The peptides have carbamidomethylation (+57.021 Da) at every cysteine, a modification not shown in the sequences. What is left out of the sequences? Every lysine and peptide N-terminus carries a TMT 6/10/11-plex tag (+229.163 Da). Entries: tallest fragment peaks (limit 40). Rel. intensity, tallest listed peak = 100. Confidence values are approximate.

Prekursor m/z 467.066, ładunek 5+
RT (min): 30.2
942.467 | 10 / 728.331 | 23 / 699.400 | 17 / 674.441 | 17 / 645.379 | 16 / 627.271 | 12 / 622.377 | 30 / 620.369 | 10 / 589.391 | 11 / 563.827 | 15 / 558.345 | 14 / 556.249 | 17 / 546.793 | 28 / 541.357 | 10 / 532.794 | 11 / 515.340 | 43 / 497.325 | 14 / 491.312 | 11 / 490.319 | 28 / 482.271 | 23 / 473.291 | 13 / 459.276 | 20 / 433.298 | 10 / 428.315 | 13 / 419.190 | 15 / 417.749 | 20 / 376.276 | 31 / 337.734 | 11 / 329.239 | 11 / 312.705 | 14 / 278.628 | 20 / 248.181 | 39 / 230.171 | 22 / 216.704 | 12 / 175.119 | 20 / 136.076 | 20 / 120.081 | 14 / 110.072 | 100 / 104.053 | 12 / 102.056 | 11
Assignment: SKCEELSDLHGQLK (0.99)
PTMs: only the fixed ones
Calculated mass: 2330.2873 Da
Bond coverage: 7 of 13
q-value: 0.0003
Protein match: Ribosome-binding protein 1 (Rrbp1, F1M853)
Measured neutral mass: 2330.294 Da
Stretches of unproven order: S1-K2, S7-H10, G11-L13
Peak labels: 110.072 is H immonium | 376.276 is y1 | 546.793 is b5^2 | 482.271 is b4^2 | 230.171 is whole tag | 417.749 is b3^2 | 674.441 is y4 | 563.827 is y8^2 | 102.056 is E immonium | 337.734 is b2^2 | 620.369 is y9^2

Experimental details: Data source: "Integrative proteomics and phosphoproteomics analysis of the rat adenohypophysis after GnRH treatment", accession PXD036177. Species sampled: Rattus norvegicus. Recorded for this sample: material: adenohypophysis; multiplexed conditions: negative control and GnRH (gonadorelin) treated. Enzymatic digestion was performed using trypsin. Fragmentation by HCD; spectra measured on Q Exactive HF.